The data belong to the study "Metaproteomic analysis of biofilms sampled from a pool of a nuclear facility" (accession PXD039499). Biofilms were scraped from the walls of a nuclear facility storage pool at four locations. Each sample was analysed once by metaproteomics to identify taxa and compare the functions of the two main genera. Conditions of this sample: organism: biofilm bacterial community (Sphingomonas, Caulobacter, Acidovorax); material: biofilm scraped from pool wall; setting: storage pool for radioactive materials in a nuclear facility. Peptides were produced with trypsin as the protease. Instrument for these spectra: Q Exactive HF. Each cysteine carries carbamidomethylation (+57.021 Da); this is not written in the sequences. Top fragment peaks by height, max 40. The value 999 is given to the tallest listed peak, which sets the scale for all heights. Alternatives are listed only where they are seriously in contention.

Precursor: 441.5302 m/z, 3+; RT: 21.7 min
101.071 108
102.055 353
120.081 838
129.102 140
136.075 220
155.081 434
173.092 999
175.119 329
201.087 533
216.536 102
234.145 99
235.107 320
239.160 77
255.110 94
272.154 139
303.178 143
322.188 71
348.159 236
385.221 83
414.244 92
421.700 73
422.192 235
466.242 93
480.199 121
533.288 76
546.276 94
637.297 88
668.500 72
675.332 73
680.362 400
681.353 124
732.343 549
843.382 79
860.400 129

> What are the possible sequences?
#1 AEDFQGESHFR - 0.99

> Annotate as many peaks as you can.
Imm-Q	101.071
Imm-E	102.055
Imm-F	120.081
a2	173.092
y1	175.119
b2	201.087
y2	322.188
y7-H2O++	421.700
y7-NH3++	422.192
y4	546.276
y6	732.343
y7-NH3	843.382
y7	860.400